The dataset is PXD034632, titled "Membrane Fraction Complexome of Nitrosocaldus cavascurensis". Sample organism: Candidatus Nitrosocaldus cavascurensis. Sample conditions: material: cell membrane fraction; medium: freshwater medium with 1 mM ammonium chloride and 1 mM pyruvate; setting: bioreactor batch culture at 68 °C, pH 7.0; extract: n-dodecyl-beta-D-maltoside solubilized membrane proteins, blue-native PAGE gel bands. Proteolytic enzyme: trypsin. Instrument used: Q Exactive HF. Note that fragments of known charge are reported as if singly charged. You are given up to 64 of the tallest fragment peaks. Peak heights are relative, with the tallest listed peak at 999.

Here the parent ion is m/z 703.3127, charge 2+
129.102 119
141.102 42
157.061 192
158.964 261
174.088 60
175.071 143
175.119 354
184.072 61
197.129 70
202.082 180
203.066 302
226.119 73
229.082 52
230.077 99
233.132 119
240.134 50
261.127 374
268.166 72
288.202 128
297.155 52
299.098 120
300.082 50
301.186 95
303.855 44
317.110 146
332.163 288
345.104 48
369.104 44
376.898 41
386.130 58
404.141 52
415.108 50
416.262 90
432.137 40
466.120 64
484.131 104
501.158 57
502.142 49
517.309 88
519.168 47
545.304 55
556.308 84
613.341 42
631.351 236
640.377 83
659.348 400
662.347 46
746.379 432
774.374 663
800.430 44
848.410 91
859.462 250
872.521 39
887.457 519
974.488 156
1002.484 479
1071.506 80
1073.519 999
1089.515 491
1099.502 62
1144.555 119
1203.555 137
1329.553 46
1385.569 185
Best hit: SDNSDLDNT(+27.99)QIR, probability 0.80
Peak assignments:
ion	m/z
y1	175.119
y2	288.202
y3	416.262
y4	545.304
y5	659.348
y6	774.374
y7	887.457
y8	1002.484
y9	1089.515
y10	1203.555
b2	203.066
b3	317.110
b4	404.141
b5	519.168
y9-H2O	1071.506
b3-H2O	299.098
b3-NH3	300.082
b4-H2O	386.130
b5-H2O	501.158
b5-NH3	502.142
a2	175.071
int. NS-CO	174.088
int. NS-H2O	184.072
int. NS	202.082
int. DN	230.077
int. DNSD	432.137